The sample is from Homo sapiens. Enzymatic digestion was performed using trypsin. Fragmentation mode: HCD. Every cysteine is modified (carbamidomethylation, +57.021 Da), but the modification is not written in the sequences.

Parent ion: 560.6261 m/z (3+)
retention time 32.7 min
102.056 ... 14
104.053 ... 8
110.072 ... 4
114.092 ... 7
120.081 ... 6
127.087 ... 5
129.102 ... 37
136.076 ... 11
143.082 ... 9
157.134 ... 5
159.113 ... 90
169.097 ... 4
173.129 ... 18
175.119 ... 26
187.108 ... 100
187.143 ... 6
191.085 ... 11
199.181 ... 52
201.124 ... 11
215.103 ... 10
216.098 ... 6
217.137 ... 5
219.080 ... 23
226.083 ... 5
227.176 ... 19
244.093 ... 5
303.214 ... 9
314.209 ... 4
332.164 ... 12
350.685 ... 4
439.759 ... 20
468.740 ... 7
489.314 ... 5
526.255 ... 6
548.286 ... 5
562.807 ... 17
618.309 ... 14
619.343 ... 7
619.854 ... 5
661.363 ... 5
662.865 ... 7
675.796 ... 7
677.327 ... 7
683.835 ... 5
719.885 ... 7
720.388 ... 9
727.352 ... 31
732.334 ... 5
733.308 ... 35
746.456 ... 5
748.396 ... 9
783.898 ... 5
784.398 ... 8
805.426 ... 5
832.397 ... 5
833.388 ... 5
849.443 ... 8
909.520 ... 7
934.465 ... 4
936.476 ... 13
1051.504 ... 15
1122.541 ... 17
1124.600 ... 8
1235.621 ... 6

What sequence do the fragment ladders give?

The precursor ion (m/z 560.6261, charge 3+) has a neutral mass of 1678.856 Da.

The y-ion series, read from the C-terminus, with a start of 19.018 (water plus a proton):
y1 175.119: +156.101 = R
y2 303.214: +128.095 = K
y? 661.363: +358.149 = an open gap
y? 748.396: +87.033 = S
y? 849.443: +101.047 = T
y? 936.476: +87.033 = S
y? 1051.504: +115.028 = D
y? 1122.541: +71.037 = A
y? 1235.621: +113.080 = L/I
Gap from the last y ion to MH+: 444.24 = an open gap

The b ions, taken from the N-terminus, build up from a proton (1.007):
b2 227.176: +226.169 = tentatively L/I + L/I
b3 314.209: +87.033 = S

Across the two ladders, b 314.209 to the complement of y 1235.621: 131.04 = M

These steps get as far as (226.169 Da)SMLADSTS(358.149 Da)KR, leaving the gaps open. L is written for L/I.

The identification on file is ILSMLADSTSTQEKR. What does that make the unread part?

226.169 Da is IL, whose residues add up to 226.168.
358.149 Da is TQE, whose residues add up to 358.149.
Calculated mass 1678.856 Da; observed 1678.856 Da.

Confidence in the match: secure
Fragment ions:
175.119,y1
303.214,y2
661.363,y5
748.396,y6
849.443,y7
936.476,y8
468.740,y8(2+)
1051.504,y9
526.255,y9(2+)
1122.541,y10
1235.621,y11
683.835,y12(2+)
727.352,y13(2+)
783.898,y14(2+)
227.176,b2
314.209,b3
199.181,a2
332.164,int(LSM)
102.056,immonium E
104.053,immonium M
784.398,y14(2+) isotope